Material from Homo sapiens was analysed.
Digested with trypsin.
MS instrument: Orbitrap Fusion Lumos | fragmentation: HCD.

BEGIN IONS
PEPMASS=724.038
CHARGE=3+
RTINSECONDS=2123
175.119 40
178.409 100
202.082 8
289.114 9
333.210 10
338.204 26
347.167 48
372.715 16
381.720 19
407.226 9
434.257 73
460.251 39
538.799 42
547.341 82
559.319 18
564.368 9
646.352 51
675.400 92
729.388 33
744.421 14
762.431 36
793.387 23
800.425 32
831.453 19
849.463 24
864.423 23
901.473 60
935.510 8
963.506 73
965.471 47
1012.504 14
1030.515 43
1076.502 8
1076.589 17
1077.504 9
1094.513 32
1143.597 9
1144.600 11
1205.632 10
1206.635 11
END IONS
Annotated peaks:
mz,ion
675.400,b3+
547.341,b2+
963.506,b6+
434.257,b1+
901.473,y9-CH4SO+
646.352,y6+
347.167,y3+
965.471,y9+
1030.515,y10-CH4SO+
175.119,y1+
460.251,y4+
762.431,b4+
729.388,y7-CH4SO+
1094.513,y10+
800.425,y8-CH4SO+
849.463,b5+
864.423,y8+
793.387,y7+
831.453,b5-H2O+
559.319,y5+
1076.589,b7+
744.421,b4-H2O+
1144.600,y11-CH4SO+ M+1
1206.635,b8+ M+1
1205.632,b8+
1143.597,y11-CH4SO+
289.114,internal SSN
1077.504,y10-H2O+ M+1
202.082,internal SN
935.510,a6+
1076.502,y10-H2O+
Interpretation: [+304.2071]-EIQSSNLETAM[+15.9949]SVIGDR
Chance of being right: 0.99
Next best: none found
Modified residues: a TMTpro tag on the N-terminus and oxidation on M11; Elemental formula: C83[13C]7H153N23[15N]2O34S; Bond coverage: 15 of 16; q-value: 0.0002; Protein: Huntingtin-interacting protein K (HYPK, Q9NX55); Location: 46-62; Taxon: Homo sapiens; Observed mass: 2169.092 Da; Stretches of unproven order: G15-D16